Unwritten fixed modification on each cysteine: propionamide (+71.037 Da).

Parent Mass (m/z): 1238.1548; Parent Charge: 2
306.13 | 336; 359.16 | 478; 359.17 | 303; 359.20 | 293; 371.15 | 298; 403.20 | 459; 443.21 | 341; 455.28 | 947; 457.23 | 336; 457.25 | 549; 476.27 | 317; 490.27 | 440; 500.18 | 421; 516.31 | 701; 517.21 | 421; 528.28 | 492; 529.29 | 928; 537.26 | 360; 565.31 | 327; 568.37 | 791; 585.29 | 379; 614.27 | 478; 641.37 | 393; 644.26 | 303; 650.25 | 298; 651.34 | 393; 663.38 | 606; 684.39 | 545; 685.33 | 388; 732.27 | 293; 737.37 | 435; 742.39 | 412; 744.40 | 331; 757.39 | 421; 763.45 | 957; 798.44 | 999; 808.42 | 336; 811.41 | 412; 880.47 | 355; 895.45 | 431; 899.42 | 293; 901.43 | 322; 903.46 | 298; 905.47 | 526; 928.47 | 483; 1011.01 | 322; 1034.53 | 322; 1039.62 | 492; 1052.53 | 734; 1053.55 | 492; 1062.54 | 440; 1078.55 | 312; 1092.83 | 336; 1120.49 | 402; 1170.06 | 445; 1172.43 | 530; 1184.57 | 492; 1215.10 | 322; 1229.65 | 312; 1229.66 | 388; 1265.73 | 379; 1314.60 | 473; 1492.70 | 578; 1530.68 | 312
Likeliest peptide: LIEVLDDPAEDNLYLVFDLLR
Confidence: fairly high, 85%
Other candidates: anything else [very low, 15%]
Formula: C114H179N25O36
Calculated monoisotopic mass: 2474.2945 Da
Mass error: +0.2 ppm
Bonds covered: 6 of 20
Protein: Calcium/calmodulin-dependent protein kinase kinase 1 (CAMKK1, Q8N5S9)
Position in protein: 214-234
Precursor neutral mass: 2474.295 Da
Residues the ladder does not order: L1-V4, P8-D11, N12-V16, D18-R21
Marked peaks: b4 at 455.28; y4 at 516.31; b5 at 568.37; y5 at 663.38; b7 at 798.44; y17++ at 1011.01; precursor-NH3++ at 1229.65; y10 at 1265.73

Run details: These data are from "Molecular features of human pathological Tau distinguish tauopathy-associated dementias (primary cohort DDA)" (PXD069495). Sample species: Homo sapiens. Enzyme: trypsin. Mass spectrometer used: timsTOF Pro.